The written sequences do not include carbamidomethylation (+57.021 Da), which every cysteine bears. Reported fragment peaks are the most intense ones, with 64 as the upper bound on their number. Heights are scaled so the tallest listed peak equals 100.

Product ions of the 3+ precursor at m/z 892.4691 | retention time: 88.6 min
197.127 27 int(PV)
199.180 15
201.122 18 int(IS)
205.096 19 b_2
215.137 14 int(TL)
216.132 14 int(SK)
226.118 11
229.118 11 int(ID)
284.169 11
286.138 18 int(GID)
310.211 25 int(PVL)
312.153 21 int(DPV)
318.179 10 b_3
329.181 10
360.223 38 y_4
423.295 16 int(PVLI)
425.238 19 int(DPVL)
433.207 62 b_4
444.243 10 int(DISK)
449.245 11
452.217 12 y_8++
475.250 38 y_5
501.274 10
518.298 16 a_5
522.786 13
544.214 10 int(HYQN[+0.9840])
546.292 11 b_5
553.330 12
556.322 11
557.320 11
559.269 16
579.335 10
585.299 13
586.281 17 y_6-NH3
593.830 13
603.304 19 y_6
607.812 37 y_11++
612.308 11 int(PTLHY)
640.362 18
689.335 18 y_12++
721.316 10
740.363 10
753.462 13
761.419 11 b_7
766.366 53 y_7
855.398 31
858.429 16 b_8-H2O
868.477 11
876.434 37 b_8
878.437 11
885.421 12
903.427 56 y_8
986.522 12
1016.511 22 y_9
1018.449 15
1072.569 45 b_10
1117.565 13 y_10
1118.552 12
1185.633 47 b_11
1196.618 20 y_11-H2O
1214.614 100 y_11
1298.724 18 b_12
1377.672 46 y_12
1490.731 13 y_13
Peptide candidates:
* FGIDISKDPVLIYPTLHYQN[+0.9840]GGVK (0.99)
Calculated monoisotopic mass: 2674.4007 Da
Matched intensity: 76%
Bond coverage: 17 of 23
Neutral mass: 2674.385 Da
Residues whose order the peaks leave open: F1-G2, S6-K7, P9-V10, G21-K24

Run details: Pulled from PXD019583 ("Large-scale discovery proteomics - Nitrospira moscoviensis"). Species sampled: Nitrospira moscoviensis. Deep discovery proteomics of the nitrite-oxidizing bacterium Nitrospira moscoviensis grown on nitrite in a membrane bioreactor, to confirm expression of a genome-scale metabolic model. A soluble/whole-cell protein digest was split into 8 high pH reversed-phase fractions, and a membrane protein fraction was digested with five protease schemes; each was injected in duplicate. Recorded for this sample: run type: fraction series; strain: M-1; genome: NZ_CP011801.1; material: cells; medium: NOB mineral salts medium with nitrite; setting: membrane bioreactor, steady state; extract: soluble protein fraction, high pH reversed-phase fractionated; fraction: high pH fraction 6. Cleaved with trypsin. The experiment used Q Exactive as its mass spectrometer.